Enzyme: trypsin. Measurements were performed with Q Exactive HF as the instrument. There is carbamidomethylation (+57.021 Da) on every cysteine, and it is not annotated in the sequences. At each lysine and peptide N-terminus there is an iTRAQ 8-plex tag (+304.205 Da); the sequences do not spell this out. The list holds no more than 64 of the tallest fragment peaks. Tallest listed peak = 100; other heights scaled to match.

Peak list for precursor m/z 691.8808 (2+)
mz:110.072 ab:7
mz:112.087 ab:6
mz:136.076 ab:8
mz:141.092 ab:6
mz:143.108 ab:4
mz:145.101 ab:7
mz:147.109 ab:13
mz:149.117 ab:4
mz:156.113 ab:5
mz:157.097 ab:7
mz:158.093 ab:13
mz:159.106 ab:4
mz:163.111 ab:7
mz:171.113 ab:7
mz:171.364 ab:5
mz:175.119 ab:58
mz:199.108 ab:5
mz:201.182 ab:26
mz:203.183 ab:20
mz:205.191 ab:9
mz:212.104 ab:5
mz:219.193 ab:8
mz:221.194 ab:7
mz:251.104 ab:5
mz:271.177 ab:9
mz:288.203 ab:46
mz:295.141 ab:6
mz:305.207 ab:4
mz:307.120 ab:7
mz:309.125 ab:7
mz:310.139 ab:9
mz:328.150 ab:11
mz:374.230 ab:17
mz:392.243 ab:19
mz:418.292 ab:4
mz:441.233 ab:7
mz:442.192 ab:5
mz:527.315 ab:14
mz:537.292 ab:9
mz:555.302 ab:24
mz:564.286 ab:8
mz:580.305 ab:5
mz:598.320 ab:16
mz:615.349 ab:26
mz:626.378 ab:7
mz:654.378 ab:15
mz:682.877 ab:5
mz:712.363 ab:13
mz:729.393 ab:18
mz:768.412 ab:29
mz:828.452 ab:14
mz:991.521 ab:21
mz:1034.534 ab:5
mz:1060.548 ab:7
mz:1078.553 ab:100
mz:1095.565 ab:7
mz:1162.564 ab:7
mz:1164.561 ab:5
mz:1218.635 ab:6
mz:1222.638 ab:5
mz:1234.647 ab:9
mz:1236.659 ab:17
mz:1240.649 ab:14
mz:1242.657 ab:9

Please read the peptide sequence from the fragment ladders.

Charge 2+ and m/z 691.8808 put the neutral mass of the precursor at 1381.747 Da.

Reading from the C-terminal end, the y series starts at water plus a proton (19.018):
y1 175.119: +156.101 = R
y2 288.203: +113.084 = L/I
y ion 615.349: +327.146 = an unresolved gap
y ion 729.393: +114.044 = N
y ion 828.452: +99.059 = V
y ion 991.521: +163.069 = Y
Gap between the last y ion and the whole peptide (MH+): 391.23 = S with the terminal +304.21

b ladder (N-terminus first), start = proton (1.007):
b1 392.243: +391.236 = S with the terminal +304.21
b2 555.302: +163.059 = Y
b3 654.378: +99.076 = V
b4 768.412: +114.034 = N
b ion 1095.565: +327.153 = an unresolved gap
Difference between MH+ less water and the last b ion: 269.18 = maybe L/I + R; order not shown

Putting the steps together: SYVN<gap 327.153>LR. This is not a full sequence. L stands for leucine or isoleucine, which have the same mass.

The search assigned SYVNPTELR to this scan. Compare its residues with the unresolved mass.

Gap 327.153 -> PTE (327.143)
Its calculated mass is 1381.751 Da, and the precursor gives 1381.747.

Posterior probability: 99%
Identified fragments:
1078.553: b7-NH3
175.119: y1
288.203: y2
768.412: b4
615.349: y5
555.302: b2
991.521: y8
392.243: b1
729.393: y6
598.320: y5-NH3
654.378: b3
828.452: y7
527.315: a2
712.363: y6-NH3
158.093: y1-NH3
328.150: int PTE
310.139: int PTE-H2O
537.292: b2-H2O
271.177: y2-NH3
136.076: imm Y
441.233: int PTEL
626.378: a3
171.113: int PT-CO
1095.565: b7
112.087: imm R-NH3
682.877: parent-H2O^2+
199.108: int PT
212.104: int NP
442.192: int NPTE